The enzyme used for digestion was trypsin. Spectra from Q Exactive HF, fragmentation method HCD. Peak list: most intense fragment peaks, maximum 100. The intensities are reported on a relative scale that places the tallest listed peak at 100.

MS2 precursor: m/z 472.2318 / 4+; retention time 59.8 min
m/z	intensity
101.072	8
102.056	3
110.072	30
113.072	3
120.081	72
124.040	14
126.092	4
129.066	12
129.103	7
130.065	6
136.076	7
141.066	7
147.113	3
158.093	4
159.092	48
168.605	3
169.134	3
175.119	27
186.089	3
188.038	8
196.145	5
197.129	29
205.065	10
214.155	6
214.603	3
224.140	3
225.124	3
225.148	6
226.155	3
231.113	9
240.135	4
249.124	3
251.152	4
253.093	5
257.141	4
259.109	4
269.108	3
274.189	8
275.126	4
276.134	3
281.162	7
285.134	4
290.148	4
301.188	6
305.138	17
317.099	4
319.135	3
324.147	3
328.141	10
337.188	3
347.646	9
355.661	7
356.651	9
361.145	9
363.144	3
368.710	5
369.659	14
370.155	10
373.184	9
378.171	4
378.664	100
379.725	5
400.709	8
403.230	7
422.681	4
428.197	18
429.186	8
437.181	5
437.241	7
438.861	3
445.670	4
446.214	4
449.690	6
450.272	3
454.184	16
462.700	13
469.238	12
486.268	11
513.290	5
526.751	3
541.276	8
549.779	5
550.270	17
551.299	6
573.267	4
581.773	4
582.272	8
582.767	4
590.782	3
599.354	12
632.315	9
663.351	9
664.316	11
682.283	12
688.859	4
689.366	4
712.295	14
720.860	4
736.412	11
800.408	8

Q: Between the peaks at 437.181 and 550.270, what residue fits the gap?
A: Between the peaks lies a gap of 113.089, matching leucine or isoleucine (L/I), for which the residue mass is 113.084.

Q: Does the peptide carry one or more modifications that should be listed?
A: Modified: yes (oxidation on M4 and oxidation on M13).

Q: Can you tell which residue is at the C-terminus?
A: Arginine, symbol R.

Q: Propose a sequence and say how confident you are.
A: QIGM(ox)IFQDHHLLM(ox)DR 99%

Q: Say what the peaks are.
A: 175.119 (y1), 290.148 (y2), 437.181 (y3), 550.270 (y4), 663.351 (y5), 800.408 (y6), 400.709 (y6++), 469.238 (y7++), 526.751 (y8++), 590.782 (y9++), 664.316 (y10++), 720.860 (y11++), 446.214 (b4), 158.093 (y1-NH3), 373.184 (y3-CH4SO), 486.268 (y4-CH4SO), 599.354 (y5-CH4SO), 736.412 (y6-CH4SO), 368.710 (y6-CH4SO++), 437.241 (y7-CH4SO++), 581.773 (y9-H2O++), 582.272 (y9-NH3++), 632.315 (y10-CH4SO++), 688.859 (y11-CH4SO++), 224.140 (b2-H2O), 225.124 (b2-NH3), 281.162 (b3-H2O), 428.197 (b4-H2O), 429.186 (b4-NH3), 541.276 (b5-H2O), 101.072 (a1), 214.155 (a2), 110.072 (Imm-H), 120.081 (Imm-F), 689.366 (y11-CH4SO++ isotope)